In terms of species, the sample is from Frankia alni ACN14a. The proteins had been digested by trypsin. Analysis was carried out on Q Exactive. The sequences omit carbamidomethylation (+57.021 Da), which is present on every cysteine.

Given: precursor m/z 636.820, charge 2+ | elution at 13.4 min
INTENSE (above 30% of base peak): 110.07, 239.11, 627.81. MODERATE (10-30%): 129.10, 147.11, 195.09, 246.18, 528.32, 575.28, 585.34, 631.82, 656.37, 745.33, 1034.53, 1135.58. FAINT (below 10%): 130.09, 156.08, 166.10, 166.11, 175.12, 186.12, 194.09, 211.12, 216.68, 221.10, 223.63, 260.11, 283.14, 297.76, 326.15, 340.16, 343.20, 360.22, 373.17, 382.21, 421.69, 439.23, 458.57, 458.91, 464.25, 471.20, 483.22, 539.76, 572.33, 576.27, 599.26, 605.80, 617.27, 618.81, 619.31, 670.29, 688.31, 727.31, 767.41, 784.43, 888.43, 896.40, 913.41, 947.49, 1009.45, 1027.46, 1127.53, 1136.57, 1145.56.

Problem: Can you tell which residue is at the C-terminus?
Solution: K = lysine.

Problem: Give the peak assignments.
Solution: 147.11 = y1; 246.18 = y2; 360.22 = y3; 528.32 = y5; 585.34 = y6; 656.37 = y7; 784.43 = y8; 947.49 = y9; 1034.53 = y10; 1135.58 = y11; 239.11 = b2; 326.15 = b3; 617.27 = b5; 688.31 = b6; 745.33 = b7; 373.17 = b7^2; 421.69 = b8^2; 913.41 = b9; 1027.46 = b10; 129.10 = y1-18; 130.09 = y1-17; 343.20 = y3-17; 767.41 = y8-17; 221.10 = b2-18; 471.20 = b4-18; 599.26 = b5-18; 670.29 = b6-18; 727.31 = b7-18; 896.40 = b9-17; 1009.45 = b10-18; 211.12 = a2; 627.81 = prec-18^2; 283.14 = int(PAN); 340.16 = int(GPAN); 382.21 = int(PANV); 110.07 = imm(H)

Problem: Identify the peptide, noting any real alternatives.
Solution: HTSYQAGPANVK [high, 99%]

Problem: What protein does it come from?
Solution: Myo-inositol 2-dehydrogenase (FRAAL3556, Q0RJW1), residues 271 to 282.

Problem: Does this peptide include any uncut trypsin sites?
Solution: No missed cleavages.

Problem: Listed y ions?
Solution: y1, y2, y3, y5, y6, y7, y8, y9, y10 and y11.

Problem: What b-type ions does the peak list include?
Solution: b2, b3, b5, b6, b7, b8, b9 and b10.